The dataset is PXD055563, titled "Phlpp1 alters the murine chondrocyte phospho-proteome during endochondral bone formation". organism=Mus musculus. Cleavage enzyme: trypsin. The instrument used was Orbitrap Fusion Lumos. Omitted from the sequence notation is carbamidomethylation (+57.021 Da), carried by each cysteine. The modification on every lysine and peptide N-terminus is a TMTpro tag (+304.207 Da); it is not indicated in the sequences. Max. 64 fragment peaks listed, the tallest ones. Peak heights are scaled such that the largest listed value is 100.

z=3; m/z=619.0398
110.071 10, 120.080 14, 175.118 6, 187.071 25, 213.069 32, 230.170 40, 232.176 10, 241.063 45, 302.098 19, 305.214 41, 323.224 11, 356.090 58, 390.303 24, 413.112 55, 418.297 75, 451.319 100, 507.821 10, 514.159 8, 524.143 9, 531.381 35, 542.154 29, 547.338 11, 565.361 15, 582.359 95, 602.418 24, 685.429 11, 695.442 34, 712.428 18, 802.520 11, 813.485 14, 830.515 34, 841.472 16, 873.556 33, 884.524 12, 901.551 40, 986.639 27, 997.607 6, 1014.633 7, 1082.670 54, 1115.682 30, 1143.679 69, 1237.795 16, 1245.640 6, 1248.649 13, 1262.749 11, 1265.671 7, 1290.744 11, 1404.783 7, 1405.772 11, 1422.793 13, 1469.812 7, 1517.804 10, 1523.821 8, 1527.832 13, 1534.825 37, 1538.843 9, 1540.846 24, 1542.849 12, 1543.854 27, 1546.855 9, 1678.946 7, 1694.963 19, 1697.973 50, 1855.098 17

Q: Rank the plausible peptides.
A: {"RQLQAIEFNK": "almost certain"}

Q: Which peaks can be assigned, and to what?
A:
mz,ion
451.319,y1
565.361,y2
712.428,y3
841.472,y4
830.515,b4
901.551,b5
1014.633,b6
507.821,b6^2
1143.679,b7
1290.744,b8
1404.783,b9
685.429,b3-NH3
813.485,b4-NH3
884.524,b5-NH3
997.607,b6-NH3
802.520,a4
873.556,a5
986.639,a6
1115.682,a7
1262.749,a8
1855.098,precursor
120.080,immonium F
305.214,cleaved tag